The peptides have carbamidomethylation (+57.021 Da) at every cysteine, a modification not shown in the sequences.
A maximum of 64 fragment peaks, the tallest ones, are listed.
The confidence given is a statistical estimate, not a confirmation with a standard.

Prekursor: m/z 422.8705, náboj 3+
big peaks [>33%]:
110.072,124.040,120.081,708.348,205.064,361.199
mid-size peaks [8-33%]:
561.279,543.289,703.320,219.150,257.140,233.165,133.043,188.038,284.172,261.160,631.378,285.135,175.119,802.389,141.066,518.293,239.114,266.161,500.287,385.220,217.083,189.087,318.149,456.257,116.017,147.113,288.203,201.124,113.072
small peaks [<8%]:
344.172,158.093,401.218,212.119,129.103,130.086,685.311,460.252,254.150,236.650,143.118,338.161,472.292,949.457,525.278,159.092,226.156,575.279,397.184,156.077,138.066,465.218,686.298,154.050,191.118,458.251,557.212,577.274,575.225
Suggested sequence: GM(ox)IFVCSATHK (secure)
Modifications: oxidation on M2 | Elemental formula: C54H87N15O16S2 | Calculated monoisotopic mass: 1265.5897 Da | Share of listed intensity explained: 45% | Bond coverage: 9 of 10 | Order taken from the database: G1-M2
Marked peaks:
ion	m/z
immonium H	110.072
immonium F	120.081
y1-H2O	129.103
y1-NH3	130.086
immonium C(cam)	133.043
b2-CH4SO	141.066
y1	147.113
b2	205.064
b3-CH4SO	254.150
y2-H2O	266.161
y2	284.172
b3	318.149
y3	385.220
SATH internal	397.184
b4-CH4SO	401.218
y4	456.257
b4	465.218
b5-CH4SO	500.287
y5-H2O	525.278
y5	543.289
y6-H2O	685.311
y6-NH3	686.298
y6	703.320
y7	802.389
y8	949.457

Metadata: Experimental condition: material: SDS-PAGE gel band of immunoprecipitate; treatment: immunoprecipitation with monoclonal antibody; extract: antibody pull-down, in-gel digest. Proteolytic enzyme: trypsin. Fragmented by HCD.